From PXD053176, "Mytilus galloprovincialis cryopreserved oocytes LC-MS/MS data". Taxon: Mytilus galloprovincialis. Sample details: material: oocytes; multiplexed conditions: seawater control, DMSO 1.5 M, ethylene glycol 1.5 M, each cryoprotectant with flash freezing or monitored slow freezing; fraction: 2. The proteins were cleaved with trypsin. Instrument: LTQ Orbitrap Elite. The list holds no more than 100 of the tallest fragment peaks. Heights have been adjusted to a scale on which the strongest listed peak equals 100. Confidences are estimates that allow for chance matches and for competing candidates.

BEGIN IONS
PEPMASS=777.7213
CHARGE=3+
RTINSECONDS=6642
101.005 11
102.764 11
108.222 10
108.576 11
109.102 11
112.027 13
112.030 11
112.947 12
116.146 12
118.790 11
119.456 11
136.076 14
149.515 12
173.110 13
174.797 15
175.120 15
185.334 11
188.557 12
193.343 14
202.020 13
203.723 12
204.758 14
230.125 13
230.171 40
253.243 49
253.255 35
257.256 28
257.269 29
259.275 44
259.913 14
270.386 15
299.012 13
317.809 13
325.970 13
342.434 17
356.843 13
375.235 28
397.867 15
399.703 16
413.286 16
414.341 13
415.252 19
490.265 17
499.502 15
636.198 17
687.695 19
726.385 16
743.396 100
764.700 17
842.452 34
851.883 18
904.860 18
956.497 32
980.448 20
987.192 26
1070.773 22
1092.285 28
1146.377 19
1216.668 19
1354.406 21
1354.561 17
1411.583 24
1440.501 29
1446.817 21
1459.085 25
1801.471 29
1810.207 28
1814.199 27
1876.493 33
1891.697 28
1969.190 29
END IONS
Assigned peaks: 743.396: b_6 | 230.171: whole tag | 842.452: b_7 | 956.497: b_8 | 375.235: y_3 | 415.252: b_2 | 490.265: y_4 | 726.385: y_7-NH3 | 175.120: y_1
Possible identities:
* [+229.1629]-GQVGGDVNVEM[+15.9949]DAAPGVDLSR (75%)
Observed mass: 2330.142 Da